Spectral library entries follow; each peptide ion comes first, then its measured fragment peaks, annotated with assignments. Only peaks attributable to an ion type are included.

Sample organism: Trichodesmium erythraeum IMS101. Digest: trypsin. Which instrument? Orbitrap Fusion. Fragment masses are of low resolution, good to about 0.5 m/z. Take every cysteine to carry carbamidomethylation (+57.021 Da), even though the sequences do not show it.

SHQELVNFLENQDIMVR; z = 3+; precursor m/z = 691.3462
#1 [175.1,566] y1
#2 [225.1,275] b2
#3 [274.2,204] y2
#4 [336.2,175] b3-NH3
#5 [353.2,215] b3
#6 [405.2,480] y3
#7 [454.2,287] a4
#8 [482.2,443] b4
#9 [483.2,196] b4 iso1
#10 [518.3,932] y4
#11 [519.3,327] y4 iso1
#12 [567.2,255] a5
#13 [595.3,754] b5
#14 [596.2,363] b5 iso1
#15 [616.3,211] y5-NH3
#16 [633.3,499] y5
#17 [634.3,258] y5 iso1
#18 [662.4,208] y16+++
#19 [666.4,226] a6
#20 [694.3,546] b6
#21 [744.4,252] y6-NH3
#22 [761.4,334] y6
#23 [762.4,197] y6 iso1
#24 [808.4,927] b7
#25 [809.4,528] b7 iso1
#26 [858.4,260] y7-NH3
#27 [875.4,859] y7
#28 [876.4,610] y7 iso1
#29 [955.4,482] b8
#30 [986.5,190] y8-H2O
#31 [1004.4,999] y8
#32 [1005.4,710] y8 iso1
#33 [1117.5,303] y9
#34 [1118.5,212] y9 iso1
Estimated probability: 0.99

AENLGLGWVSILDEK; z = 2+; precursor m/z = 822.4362
#1 [147.1,149] y1
#2 [159.1,176] imm. W
#3 [173.2,521] a2
#4 [201.2,999] b2
#5 [258.1,306] y2-H2O
#6 [276.1,462] y2
#7 [315.1,689] b3
#8 [391.2,427] y3
#9 [410.2,227] b4-H2O
#10 [428.2,236] b4
#11 [468.2,282] b5-NH3
#12 [485.2,177] b5
#13 [504.2,647] y4
#14 [505.3,219] y4 iso1
#15 [581.3,276] b6-NH3
#16 [617.4,243] y5
#17 [638.3,191] b7-NH3
#18 [704.3,776] y6
#19 [705.3,414] y6 iso1
#20 [786.4,156] y7-NH3
#21 [803.4,434] y7
#22 [989.5,194] y8
#23 [1046.6,834] y9
#24 [1159.6,213] y10
#25 [1216.6,425] y11
Estimated probability: 0.99

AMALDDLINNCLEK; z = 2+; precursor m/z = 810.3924
#1 [175.1,588] a2
#2 [185.2,158] b2-H2O
#3 [203.1,999] b2
#4 [258.2,114] y2-H2O
#5 [274.1,971] b3
#6 [276.1,155] y2
#7 [359.2,100] a4
#8 [387.2,99] b4
#9 [389.2,311] y3
#10 [502.2,178] b5
#11 [549.3,295] y4
#12 [599.2,123] b6-H2O
#13 [617.3,111] b6
#14 [663.3,328] y5
#15 [664.3,90] y5 iso1
#16 [760.3,278] y6-NH3
#17 [777.3,979] y6
#18 [778.3,311] y6 iso1
#19 [890.4,688] y7
#20 [891.4,240] y7 iso1
#21 [1003.5,332] y8
#22 [1004.5,121] y8 iso1
#23 [1118.5,344] y9
#24 [1119.5,192] y9 iso1
#25 [1233.5,535] y10
#26 [1234.5,271] y10 iso1
#27 [1346.6,160] y11
#28 [1417.6,103] y12
Estimated probability: 0.99

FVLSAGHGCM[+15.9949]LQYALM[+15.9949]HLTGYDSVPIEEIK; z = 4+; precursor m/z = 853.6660
#1 [136.1,76] imm. Y
#2 [147.1,76] y1
#3 [219.2,784] a2
#4 [247.2,296] b2
#5 [260.2,148] y2
#6 [364.7,101] y6++
#7 [371.3,69] y3-H2O
#8 [389.3,52] y3
#9 [518.3,193] y4 or b5
#10 [631.4,83] y5
#11 [712.4,52] b7
#12 [728.4,999] y6
#13 [729.4,501] y6 iso1
#14 [827.5,59] y7
#15 [914.5,118] y8
#16 [915.5,86] y8 iso1
#17 [929.4,53] b9
#18 [1029.5,114] y9
#19 [1030.5,50] y9 iso1
#20 [1249.6,123] y11
#21 [1350.7,216] y12
#22 [1351.6,146] y12 iso1
Estimated probability: 0.98

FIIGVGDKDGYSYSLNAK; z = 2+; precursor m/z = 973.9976
#1 [147.1,128] y1
#2 [201.2,218] y2-NH3
#3 [218.1,170] y2
#4 [233.2,999] a2
#5 [261.1,525] b2
#6 [315.2,134] y3-NH3
#7 [332.2,247] y3
#8 [431.2,233] b4
#9 [532.2,122] y5
#10 [623.4,121] y11++
#11 [782.4,314] y7
#12 [783.3,107] y7 iso1
#13 [787.4,316] y15++
#14 [830.5,169] b8
#15 [843.9,231] y16++
#16 [945.5,155] y8 or b9
#17 [1002.7,344] y9 or b10
#18 [1117.4,200] y10
#19 [1118.5,127] y10 iso1
#20 [1245.6,158] y11
#21 [1417.6,142] y13
Estimated probability: 0.99